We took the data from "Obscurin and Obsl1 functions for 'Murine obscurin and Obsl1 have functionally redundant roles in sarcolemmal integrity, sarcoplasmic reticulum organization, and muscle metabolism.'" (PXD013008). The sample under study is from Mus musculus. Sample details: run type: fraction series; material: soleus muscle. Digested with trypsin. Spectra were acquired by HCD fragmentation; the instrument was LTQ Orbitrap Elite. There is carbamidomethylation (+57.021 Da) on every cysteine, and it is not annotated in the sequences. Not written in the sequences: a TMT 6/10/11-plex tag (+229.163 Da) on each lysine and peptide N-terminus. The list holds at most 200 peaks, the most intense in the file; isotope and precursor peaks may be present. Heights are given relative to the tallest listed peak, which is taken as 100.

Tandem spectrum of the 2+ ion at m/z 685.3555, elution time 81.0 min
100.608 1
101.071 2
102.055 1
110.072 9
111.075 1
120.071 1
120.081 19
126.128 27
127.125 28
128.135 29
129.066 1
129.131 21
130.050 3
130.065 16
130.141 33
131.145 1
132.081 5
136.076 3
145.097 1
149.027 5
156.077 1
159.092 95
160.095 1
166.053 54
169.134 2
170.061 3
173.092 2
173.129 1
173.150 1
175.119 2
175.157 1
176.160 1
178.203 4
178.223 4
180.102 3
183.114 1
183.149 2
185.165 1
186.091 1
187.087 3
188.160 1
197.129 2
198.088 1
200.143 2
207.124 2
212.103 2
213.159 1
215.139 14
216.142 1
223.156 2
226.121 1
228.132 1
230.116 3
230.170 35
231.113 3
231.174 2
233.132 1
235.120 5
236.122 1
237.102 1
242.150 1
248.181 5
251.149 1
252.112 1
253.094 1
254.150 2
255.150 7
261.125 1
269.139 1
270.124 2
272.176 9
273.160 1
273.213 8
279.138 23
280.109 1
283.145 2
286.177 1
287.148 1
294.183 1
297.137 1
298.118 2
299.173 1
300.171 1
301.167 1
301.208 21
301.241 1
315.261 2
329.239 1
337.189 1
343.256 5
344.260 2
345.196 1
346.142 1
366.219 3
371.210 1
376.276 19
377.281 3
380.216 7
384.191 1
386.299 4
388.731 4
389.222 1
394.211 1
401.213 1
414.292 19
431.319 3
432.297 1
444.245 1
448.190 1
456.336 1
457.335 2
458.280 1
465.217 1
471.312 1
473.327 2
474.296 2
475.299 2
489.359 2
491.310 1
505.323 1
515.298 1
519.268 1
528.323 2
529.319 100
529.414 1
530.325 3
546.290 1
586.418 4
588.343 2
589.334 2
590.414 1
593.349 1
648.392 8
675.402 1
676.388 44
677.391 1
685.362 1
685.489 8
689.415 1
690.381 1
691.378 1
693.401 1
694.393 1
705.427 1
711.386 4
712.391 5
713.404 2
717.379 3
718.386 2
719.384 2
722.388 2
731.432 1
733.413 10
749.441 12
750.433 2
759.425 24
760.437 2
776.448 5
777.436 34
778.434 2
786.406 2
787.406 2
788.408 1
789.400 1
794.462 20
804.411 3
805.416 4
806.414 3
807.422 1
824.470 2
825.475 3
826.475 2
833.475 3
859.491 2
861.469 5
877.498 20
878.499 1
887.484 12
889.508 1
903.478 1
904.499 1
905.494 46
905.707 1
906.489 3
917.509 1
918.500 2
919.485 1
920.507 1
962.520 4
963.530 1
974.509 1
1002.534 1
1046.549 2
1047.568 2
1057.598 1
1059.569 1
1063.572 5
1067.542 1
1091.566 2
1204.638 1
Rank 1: ALDFTQWLM(+15.99) (0.99)
Modified residues: oxidation on M9; Formula: C61[13C]4H97N12[15N]O17S; Theoretical neutral mass: 1368.6951 Da; Precursor mass error: +1.0 ppm; Matched intensity: 68%; Taxon: Mus musculus; Cleavage: one end was not made by the enzyme; Stretches of unproven order: none
Fragment annotation: [(101.071, "imm Q"), (102.055, "y1-CH4SO+"), (120.081, "imm F"), (126.128, "reporter"), (127.125, "reporter"), (128.135, "reporter"), (129.131, "reporter"), (130.141, "reporter"), (131.145, "reporter"), (159.092, "imm W"), (160.095, "imm W M+1"), (166.053, "y1+"), (212.103, "int. TQ-H2O"), (215.139, "y2-CH4SO+"), (216.142, "y2-CH4SO+ M+1"), (230.116, "int. TQ"), (230.170, "tag ion"), (231.174, "tag ion M+1"), (261.125, "y2-H2O+"), (272.176, "int. WL-CO"), (273.213, "a1+"), (279.138, "y2+"), (300.171, "int. WL"), (301.208, "b1+"), (386.299, "a2+"), (414.292, "b2+"), (465.217, "y3+"), (529.319, "b3+"), (530.325, "b3+ M+1"), (648.392, "a4+"), (676.388, "b4+"), (677.391, "b4+ M+1"), (749.441, "a5+"), (759.425, "b5-H2O+"), (777.436, "b5+"), (778.434, "b5+ M+1"), (877.498, "a6+"), (878.499, "a6+ M+1"), (887.484, "b6-H2O+"), (905.494, "b6+"), (1063.572, "a7+"), (1091.566, "b7+")]